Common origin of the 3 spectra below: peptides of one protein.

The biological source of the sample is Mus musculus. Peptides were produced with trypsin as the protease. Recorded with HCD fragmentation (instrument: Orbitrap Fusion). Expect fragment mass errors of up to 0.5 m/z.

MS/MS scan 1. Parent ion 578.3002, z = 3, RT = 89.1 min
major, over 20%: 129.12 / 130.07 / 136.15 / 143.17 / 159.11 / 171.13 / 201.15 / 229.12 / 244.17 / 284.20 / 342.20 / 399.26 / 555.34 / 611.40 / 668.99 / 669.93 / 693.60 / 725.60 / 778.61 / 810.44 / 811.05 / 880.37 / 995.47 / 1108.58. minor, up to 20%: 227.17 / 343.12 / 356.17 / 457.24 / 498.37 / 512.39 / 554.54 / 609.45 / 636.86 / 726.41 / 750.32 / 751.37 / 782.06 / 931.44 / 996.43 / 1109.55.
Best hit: LGILDLLDEECKM[+15.9949]PK (99%)
Marked peaks: {"129.12": "y(1)-H2O", "143.17": "a(2)", "171.13": "b(2)", "227.17": "y(2)-NH3", "244.17": "y(2)", "284.20": "b(3)", "498.37": "y(8) 2+", "512.39": "b(5)", "611.40": "y(10) 2+", "668.99": "y(11) 2+", "725.60": "y(12) 2+", "751.37": "y(6)", "782.06": "y(13) 2+", "810.44": "y(14) 2+", "880.37": "y(7)", "995.47": "y(8)", "996.43": "y(8) isotope", "1108.58": "y(9)", "1109.55": "y(9) isotope"}

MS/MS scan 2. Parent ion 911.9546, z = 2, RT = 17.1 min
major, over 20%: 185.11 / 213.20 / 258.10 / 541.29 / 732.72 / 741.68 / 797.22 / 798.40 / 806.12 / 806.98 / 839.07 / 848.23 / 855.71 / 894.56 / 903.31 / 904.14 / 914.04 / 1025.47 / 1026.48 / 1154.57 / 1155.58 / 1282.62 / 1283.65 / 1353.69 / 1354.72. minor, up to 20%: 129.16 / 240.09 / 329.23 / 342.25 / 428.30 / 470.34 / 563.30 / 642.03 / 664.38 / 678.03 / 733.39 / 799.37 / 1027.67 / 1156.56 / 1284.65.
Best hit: IVEQAKEMTETMERK (99%)
Marked peaks: {"129.16": "y(1)-H2O", "185.11": "a(2)", "213.20": "b(2)", "342.25": "b(3)", "470.34": "b(4)", "541.29": "b(5)", "563.30": "y(4)", "642.03": "y(10) 2+", "664.38": "y(5)", "741.68": "y(12) 2+", "806.12": "y(13) 2+", "839.07": "b(14) 2+", "855.71": "y(14) 2+", "894.56": "y(7)", "903.31": "precursor-H2O 2+", "1025.47": "y(8)", "1026.48": "y(8) isotope", "1154.57": "y(9)", "1155.58": "y(9) isotope", "1282.62": "y(10)", "1283.65": "y(10) isotope", "1353.69": "y(11)", "1354.72": "y(11) isotope"}

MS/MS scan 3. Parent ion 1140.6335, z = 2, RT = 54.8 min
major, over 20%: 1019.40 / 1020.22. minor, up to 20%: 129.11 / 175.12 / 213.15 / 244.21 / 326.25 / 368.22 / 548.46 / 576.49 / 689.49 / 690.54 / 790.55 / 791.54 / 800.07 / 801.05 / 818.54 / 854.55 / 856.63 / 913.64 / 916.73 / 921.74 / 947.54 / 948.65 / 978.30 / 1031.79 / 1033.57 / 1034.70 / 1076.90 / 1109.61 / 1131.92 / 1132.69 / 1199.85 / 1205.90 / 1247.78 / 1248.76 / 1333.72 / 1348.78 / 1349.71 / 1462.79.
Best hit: VLLLHLEEGKDLEYRLDPK (99%)
Marked peaks: {"129.11": "y(1)-H2O", "213.15": "b(2)", "244.21": "y(2)", "326.25": "b(3)", "548.46": "a(5)", "576.49": "b(5)", "689.49": "b(6)", "690.54": "b(6) isotope", "790.55": "a(7)", "791.54": "y(6)", "818.54": "b(7)", "947.54": "b(8)", "1019.40": "b(17) 2+", "1033.57": "y(8)", "1131.92": "precursor-H2O 2+", "1132.69": "b(10)", "1247.78": "b(11)", "1248.76": "b(11) isotope", "1333.72": "y(11)", "1462.79": "y(12)"}

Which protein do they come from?
Unconventional myosin-Va (Myo5a, Q99104).